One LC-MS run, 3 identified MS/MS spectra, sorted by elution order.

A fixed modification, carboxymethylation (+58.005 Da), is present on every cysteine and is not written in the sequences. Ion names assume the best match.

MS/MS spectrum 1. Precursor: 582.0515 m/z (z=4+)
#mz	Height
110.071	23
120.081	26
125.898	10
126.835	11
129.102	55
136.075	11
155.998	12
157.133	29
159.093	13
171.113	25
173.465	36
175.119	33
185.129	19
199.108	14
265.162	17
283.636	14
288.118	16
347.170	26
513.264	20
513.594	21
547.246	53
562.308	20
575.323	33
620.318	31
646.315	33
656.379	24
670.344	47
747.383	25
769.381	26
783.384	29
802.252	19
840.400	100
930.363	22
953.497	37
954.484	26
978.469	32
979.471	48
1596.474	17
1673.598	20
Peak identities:
175.119 → y1 +R
347.170 → y3 +GD
547.246 → y5 +AE
646.315 → y6 +V
783.384 → y7 +H
840.400 → y8 +G
953.497 → y9 +I
670.344 → y13++
769.381 → y15++ +PT
513.264 → y15+++
575.323 → b5
656.379 → b6-H2O
171.113 → int. IG
199.108 → int. PT
110.071 → H immonium
120.081 → F immonium
513.594 → y15+++ isotope
Suggested sequence: KTFPTVNPTTGEVIGHVAEGDR, probability 90%
Modified residues: none
Calculated monoisotopic mass: 2324.1761 Da
From protein: Aldehyde dehydrogenase X, mitochondrial (ALDH1B1, P30837)

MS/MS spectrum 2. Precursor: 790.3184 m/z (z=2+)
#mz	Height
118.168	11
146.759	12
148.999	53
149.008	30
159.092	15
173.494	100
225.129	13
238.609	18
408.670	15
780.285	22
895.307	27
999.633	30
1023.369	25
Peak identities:
780.285 → y6
895.307 → y7 +D
1023.369 → y8 +Q
159.092 → W immonium
Suggested sequence: EQWIQDAEECDR, probability 90%
Modified residues: only the fixed ones
Calculated monoisotopic mass: 1578.6257 Da
From protein: Pre-mRNA-processing factor 6 (PRPF6, O94906)

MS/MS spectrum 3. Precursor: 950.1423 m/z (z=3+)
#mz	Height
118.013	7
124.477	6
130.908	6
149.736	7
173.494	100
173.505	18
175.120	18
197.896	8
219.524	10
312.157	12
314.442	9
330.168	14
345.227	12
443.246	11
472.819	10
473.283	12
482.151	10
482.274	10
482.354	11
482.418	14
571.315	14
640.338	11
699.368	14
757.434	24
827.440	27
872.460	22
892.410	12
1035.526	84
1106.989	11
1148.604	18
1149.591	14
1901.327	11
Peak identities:
175.120 → y1 +R
345.227 → y3 +GL
473.283 → y4 +Q
757.434 → y7 +NAV
872.460 → y8 +D
1035.526 → y9 +Y
1148.604 → y10 +I
330.168 → b3 +VTE
443.246 → b4 +L
571.315 → b5 +Q
699.368 → b6 +Q
827.440 → b7 +Q
312.157 → b3-H2O
Suggested sequence: VTELQQQPLCTSVNTIYDNAVQGLR, probability 99%
Modified residues: only the fixed ones
Calculated monoisotopic mass: 2847.4073 Da
From protein: Leucine-rich repeat-containing protein 59 (LRRC59, Q96AG4)

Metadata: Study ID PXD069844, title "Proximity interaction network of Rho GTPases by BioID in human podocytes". The sample comes from Homo sapiens. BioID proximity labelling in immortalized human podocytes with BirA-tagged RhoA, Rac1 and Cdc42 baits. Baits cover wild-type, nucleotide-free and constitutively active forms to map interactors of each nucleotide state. Conditions of this sample: material: immortalized podocytes, streptavidin pulldown. Proteolysis: trypsin. Source instrument: Orbitrap Fusion.